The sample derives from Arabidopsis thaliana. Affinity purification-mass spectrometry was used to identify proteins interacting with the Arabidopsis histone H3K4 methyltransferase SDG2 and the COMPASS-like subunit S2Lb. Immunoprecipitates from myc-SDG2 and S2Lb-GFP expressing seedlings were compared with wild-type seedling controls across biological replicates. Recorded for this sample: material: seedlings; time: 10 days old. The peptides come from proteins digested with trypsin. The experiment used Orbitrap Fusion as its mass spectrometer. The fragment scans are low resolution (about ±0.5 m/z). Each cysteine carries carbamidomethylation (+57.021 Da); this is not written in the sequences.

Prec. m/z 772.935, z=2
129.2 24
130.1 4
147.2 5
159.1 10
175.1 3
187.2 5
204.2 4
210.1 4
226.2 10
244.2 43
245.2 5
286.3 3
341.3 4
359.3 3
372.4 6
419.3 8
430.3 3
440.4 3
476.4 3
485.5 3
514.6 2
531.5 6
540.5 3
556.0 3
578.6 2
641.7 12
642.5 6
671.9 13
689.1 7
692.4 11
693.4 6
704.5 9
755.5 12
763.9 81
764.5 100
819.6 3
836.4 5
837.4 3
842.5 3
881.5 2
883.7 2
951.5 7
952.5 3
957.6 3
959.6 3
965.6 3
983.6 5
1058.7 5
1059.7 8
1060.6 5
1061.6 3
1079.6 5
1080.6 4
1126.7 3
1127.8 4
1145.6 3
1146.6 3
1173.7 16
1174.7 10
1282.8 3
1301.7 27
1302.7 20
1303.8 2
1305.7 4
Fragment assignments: 129.2 is y1-H2O, 147.2 is y1, 226.2 is y2-H2O, 244.2 is y2, 372.4 is y3, 419.3 is b3, 485.5 is y4, 763.9 is p-H2O^2+, 959.6 is b8, 1060.6 is b9, 1061.6 is b9 13C, 1126.7 is y10, 1173.7 is b10, 1174.7 is b10 13C, 1282.8 is y11, 1301.7 is b11, 1302.7 is b11 13C
Candidate sequences:
1) [+42.0106]-YGRPLLGCTIKPK, 0.80